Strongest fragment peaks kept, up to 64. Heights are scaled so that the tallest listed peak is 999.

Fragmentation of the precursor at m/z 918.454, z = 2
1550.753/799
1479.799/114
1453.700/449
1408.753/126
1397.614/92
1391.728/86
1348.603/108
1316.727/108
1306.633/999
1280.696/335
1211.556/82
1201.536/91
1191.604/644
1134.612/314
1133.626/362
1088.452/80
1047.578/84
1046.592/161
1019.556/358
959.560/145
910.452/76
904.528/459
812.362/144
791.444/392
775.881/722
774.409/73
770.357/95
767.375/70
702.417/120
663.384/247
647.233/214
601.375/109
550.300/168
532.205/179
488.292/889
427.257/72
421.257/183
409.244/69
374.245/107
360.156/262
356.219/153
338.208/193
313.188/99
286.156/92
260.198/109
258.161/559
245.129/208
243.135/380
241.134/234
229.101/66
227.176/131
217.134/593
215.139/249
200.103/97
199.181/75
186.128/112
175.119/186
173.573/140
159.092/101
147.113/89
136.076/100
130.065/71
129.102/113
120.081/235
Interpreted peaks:
175.119	y1
421.257	y3
550.300	y4
663.384	y5
791.444	y6
904.528	y7
1019.556	y8
1191.604	y10
1306.633	y11
1453.700	y12
1550.753	y13
775.881	y13++
286.156	b2
774.409	y6-NH3
258.161	a2
215.139	internal LE-CO
217.134	internal PF-CO
243.135	internal LE
245.129	internal PF
360.156	internal PFD
532.205	internal PFDGD
647.233	internal PFDGDD
120.081	immonium F
159.092	immonium W
Possible identities:
#1 WVPFDGDDIQLEFVR [99%]
Modified residues: none; Molecular formula: C86H122N20O25; Monoisotopic mass: 1834.8890 Da; Explained intensity: 60%; Bond coverage: 11 of 14; Protein's organism: Mus musculus; Observed mass: 1834.893 Da; Order not shown by the fragments: W1-V2, G6-D7, F13-V14

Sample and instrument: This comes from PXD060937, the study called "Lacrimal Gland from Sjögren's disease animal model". The biological source of the sample is Mus musculus. Proteins were digested with trypsin. Spectra from Orbitrap Fusion ETD, fragmentation method HCD.